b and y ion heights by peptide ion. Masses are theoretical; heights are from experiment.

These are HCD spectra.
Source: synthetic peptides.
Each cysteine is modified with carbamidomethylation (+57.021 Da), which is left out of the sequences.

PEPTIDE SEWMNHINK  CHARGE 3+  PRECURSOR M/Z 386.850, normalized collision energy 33
[147.113,90] (y1)
[217.082,100] (b2)
[256.153,17] (y4++)
[261.156,96] (y2)
[313.174,23] (y5++)
[374.240,58] (y3)
[378.695,35] (y6++)
[403.161,4] (b3)
[471.734,13] (y7++)
[511.299,57] (y4)
[534.202,2] (b4)
[625.342,77] (y5)
[756.382,75] (y6)

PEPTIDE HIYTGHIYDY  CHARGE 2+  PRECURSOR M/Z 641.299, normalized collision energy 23
[182.081,5] (y1)
[251.150,41] (b2)
[297.108,8] (y2)
[355.174,23] (b6++)
[411.716,49] (b7++)
[414.214,4] (b3)
[460.171,19] (y3)
[493.248,48] (b8++)
[515.261,1] (b4)
[550.762,100] (b9++)
[572.283,9] (b5)
[573.255,5] (y4)
[709.342,21] (b6)
[767.336,3] (y6)
[822.426,28] (b7)
[868.384,4] (y7)
[985.489,3] (b8)
[1031.447,37] (y8)
[1100.516,2] (b9)
[1144.531,8] (y9)

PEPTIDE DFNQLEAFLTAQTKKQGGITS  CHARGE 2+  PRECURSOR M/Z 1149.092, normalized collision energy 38
[207.098,14] (y2)
[263.103,88] (b2)
[377.146,100] (b3)
[505.204,99] (b4)
[562.283,14] (y6)
[618.288,41] (b5)
[690.378,67] (y7)
[747.331,20] (b6)
[818.473,24] (y8)
[919.521,39] (y9)
[1047.579,18] (y10)
[1118.616,30] (y11)
[1219.664,31] (y12)
[1332.748,20] (y13)

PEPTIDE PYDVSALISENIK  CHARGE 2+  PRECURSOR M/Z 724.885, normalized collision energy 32
[147.113,18] (y1)
[260.197,6] (y2)
[261.123,24] (b2)
[374.240,14] (y3)
[376.150,100] (b3)
[475.219,16] (b4)
[503.282,11] (y4)
[562.251,6] (b5)
[590.314,37] (y5)
[633.288,6] (b6)
[703.398,21] (y6)
[746.372,8] (b7)
[816.483,22] (y7)
[887.520,19] (y8)
[974.552,50] (y9)
[1073.620,16] (y10)
[1188.647,31] (y11)
[1351.710,16] (y12)

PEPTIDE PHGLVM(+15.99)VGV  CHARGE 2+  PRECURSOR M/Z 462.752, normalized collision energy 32
[118.086,24] (y1)
[175.108,60] (y2)
[235.119,20] (b2)
[252.650,4] (b5++)
[274.176,13] (y3)
[292.140,12] (b3)
[326.168,91] (b6++)
[375.702,4] (b7++)
[404.213,2] (b8++)
[405.224,22] (b4)
[421.212,3] (y4)
[504.293,86] (b5)
[651.328,100] (b6)
[750.397,21] (b7)
[807.418,15] (b8)